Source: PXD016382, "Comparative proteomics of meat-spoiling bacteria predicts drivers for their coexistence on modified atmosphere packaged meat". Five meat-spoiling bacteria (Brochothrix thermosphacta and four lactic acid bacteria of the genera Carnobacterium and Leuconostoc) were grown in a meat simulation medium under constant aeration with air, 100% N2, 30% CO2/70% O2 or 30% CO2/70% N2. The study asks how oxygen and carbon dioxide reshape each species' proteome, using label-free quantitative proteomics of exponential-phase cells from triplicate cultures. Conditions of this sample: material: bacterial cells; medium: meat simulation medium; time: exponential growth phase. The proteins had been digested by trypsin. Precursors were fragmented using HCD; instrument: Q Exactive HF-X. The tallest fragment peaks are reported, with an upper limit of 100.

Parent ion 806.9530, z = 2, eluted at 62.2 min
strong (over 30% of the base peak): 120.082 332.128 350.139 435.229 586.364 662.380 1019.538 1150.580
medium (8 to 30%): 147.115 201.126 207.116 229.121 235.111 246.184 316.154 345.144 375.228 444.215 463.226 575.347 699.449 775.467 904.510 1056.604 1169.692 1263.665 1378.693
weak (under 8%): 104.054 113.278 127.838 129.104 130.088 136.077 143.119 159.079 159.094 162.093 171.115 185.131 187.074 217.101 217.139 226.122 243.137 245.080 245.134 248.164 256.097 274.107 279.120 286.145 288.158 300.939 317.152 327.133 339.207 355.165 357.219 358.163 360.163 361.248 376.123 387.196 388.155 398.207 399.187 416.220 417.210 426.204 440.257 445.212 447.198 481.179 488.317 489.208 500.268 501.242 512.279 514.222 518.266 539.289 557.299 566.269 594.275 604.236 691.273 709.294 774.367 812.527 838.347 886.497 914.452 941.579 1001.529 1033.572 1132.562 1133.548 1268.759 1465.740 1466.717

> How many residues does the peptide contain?
15 residues in total.

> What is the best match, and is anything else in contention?
GTDAVIDELLPQLTK [secure]

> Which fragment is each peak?
mz,ion
129.104,y1-H2O
130.088,y1-NH3
147.115,y1
159.079,b2
248.164,y2
256.097,b3-H2O
274.107,b3
317.152,a4
327.133,b4-H2O
345.144,b4
361.248,y3
416.220,a5
426.204,b5-H2O
444.215,b5
539.289,b6-H2O
557.299,b6
586.364,y5
699.449,y6
812.527,y7
914.452,b9
941.579,y8
1056.604,y9
1169.692,y10
1268.759,y11

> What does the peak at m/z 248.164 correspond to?
mz=248.164; ion=y2; description=the last 2 residues (TK), charge 1+

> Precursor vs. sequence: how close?
Theory gives m/z 806.9433; the error is then +12.1 ppm.

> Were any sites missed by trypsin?
Count: 0.

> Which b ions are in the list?
b2, b3, b4, b5, b6 and b9.